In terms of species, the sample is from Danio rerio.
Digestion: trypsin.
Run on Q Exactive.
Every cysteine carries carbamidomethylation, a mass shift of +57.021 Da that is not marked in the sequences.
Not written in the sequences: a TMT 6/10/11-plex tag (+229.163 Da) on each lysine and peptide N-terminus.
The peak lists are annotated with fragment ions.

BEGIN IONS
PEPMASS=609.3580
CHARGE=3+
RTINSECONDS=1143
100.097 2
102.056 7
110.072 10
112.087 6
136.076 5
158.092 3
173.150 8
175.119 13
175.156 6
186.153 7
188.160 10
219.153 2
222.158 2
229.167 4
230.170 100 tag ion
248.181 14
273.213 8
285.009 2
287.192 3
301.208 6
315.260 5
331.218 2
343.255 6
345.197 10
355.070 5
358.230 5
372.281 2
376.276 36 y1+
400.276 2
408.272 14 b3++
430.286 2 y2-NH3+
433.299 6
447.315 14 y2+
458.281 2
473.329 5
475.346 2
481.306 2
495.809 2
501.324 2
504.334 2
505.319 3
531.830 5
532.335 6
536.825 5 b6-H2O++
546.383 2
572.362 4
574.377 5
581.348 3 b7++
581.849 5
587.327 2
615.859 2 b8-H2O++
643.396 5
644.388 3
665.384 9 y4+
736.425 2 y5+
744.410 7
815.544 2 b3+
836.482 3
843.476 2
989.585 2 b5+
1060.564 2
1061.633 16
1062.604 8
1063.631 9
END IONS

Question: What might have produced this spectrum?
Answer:
1. KLDSSTASMAK, 98%